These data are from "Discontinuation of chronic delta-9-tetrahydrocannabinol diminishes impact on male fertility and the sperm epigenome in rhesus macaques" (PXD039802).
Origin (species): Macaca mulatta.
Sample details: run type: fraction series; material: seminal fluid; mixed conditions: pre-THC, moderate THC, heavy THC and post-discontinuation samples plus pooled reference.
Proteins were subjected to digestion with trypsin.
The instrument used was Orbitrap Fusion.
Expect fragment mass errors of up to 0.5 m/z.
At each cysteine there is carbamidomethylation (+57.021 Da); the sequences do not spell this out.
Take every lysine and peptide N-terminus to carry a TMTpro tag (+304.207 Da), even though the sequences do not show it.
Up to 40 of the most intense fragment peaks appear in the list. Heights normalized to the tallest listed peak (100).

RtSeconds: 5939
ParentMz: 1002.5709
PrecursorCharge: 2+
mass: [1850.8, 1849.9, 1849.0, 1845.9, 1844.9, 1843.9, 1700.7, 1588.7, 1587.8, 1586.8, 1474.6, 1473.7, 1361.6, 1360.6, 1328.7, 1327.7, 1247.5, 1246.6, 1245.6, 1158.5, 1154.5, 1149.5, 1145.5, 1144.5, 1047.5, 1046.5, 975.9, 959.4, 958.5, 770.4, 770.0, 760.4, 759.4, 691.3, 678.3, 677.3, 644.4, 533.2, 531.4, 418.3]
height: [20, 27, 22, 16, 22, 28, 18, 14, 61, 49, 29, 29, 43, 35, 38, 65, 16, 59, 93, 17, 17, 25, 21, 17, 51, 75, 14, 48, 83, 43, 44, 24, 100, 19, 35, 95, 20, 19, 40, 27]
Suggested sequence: ILIDTGEPAIPEYIR, almost certain, 99%
Mods: only the fixed ones; Chemical formula: C86[13C]7H151N19[15N]2O27; Share of listed intensity explained: 67%; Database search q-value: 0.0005; Observed mass: 2003.127 Da; Order not shown by the fragments: G6-E7, P8-I10, P11-R15
Peak identities: {"418.3": "b1", "531.4": "b2", "644.4": "b3", "677.3": "y5", "678.3": "y5 13C", "759.4": "b4", "760.4": "b4 13C", "958.5": "y8", "959.4": "y8 13C", "1046.5": "b7", "1047.5": "b7 13C", "1144.5": "y10", "1245.6": "y11", "1246.6": "y11 13C", "1327.7": "b10", "1328.7": "b10 13C", "1360.6": "y12", "1473.7": "y13", "1474.6": "y13 13C", "1586.8": "y14"}